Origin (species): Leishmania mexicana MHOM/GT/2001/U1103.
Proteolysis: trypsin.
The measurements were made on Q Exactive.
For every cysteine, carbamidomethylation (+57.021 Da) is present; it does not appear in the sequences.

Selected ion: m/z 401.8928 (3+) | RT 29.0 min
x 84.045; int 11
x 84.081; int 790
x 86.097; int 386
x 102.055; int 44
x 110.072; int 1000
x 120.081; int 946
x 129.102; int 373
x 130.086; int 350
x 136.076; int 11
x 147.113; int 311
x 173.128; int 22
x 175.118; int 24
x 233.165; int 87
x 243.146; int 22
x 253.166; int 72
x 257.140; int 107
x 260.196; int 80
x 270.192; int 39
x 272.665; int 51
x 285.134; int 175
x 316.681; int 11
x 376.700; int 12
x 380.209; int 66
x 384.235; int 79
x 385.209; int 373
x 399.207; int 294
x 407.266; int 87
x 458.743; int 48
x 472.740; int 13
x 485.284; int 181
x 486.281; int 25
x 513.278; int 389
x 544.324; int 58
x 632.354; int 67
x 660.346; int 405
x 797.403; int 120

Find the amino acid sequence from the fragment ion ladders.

A precursor at m/z 401.8928 with charge 3+ means a neutral mass of 1202.657 Da.

y ions, from the C-terminus, starting at water plus a proton (19.018):
y1 147.113: +128.095 = K
y2 260.196: +113.083 = L/I
y3 407.266: +147.070 = F
y4 544.324: +137.058 = H
Remainder from the last y ion to MH+: 659.34 = an unresolved gap

b series read N-terminus first; origin at a proton (1.007):
b2 270.192: +269.185 = a gap that fits L/I + R (order open)
b3 384.235: +114.043 = N
b4 513.278: +129.043 = E
b5 660.346: +147.068 = F
b6 797.403: +137.057 = H
From the last b ion to the whole peptide (MH+, less water): 388.25 = an unresolved gap

That gives [269.185]NEFHFLK; these steps do not settle the rest. Each L may be isoleucine.

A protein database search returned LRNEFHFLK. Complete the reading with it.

269.185 Da is LR, whose residues add up to 269.185.
Calculated mass 1202.656 Da; observed 1202.657 Da.

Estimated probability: 0.99
Fragment matches:
- 147.113: y1
- 260.196: y2
- 407.266: y3
- 544.324: y4
- 272.665: y4 2+
- 270.192: b2
- 384.235: b3
- 513.278: b4
- 257.140: b4 2+
- 660.346: b5
- 797.403: b6
- 399.207: b6 2+
- 472.740: b7 2+
- 129.102: y1-H2O
- 130.086: y1-NH3
- 253.166: b2-NH3
- 485.284: a4
- 632.354: a5
- 285.134: int. FH
- 84.045: imm(E-H2O)
- 84.081: imm(K-NH3)
- 86.097: imm(L/I)
- 102.055: imm(E)
- 110.072: imm(H)
- 120.081: imm(F)